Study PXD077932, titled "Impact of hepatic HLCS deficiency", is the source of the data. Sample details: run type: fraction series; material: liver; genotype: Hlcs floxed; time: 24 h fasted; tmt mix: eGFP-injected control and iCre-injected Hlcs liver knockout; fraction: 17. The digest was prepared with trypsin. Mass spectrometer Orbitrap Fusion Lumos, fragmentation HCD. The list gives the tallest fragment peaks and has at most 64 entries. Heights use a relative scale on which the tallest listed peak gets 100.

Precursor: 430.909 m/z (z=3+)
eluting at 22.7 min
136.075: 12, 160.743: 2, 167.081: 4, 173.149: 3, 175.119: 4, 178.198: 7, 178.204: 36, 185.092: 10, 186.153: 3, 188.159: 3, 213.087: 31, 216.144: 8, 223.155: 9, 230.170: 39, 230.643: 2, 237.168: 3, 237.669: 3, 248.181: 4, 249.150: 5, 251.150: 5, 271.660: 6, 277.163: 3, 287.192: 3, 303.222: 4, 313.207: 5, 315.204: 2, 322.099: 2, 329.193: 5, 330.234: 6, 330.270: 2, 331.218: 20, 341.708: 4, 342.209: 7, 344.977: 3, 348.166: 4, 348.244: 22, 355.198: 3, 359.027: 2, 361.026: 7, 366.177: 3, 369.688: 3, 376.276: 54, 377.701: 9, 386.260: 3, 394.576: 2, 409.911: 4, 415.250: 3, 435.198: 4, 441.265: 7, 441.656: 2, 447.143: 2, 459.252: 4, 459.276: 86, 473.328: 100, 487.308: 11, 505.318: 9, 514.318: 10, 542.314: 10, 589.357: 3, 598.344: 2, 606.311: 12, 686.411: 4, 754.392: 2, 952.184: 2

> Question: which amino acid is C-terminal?
K, that is, lysine.

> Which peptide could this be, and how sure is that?
1) (+229.16)-TQM(+15.99)PDPK(+229.16) (probable)

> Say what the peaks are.
473.328 = y2, 459.276 = b2, 376.276 = y1, 230.170 = cleaved tag, 213.087 = PD internal, 331.218 = b1, 606.311 = b3, 542.314 = b3-CH4SO, 185.092 = PD-CO internal, 441.265 = b2-H2O, 303.222 = a1, 237.168 = y2++, 754.392 = b5-CH4SO

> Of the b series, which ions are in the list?
b1, b2 and b3.

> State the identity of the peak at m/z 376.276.
Assignment for m/z 376.276: y1, i.e. the last residue (K), charge 1+.

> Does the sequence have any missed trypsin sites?
Count: 0.

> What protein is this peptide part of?
Zinc finger protein 706 (Znf706, Q9D115), residues 46 to 52.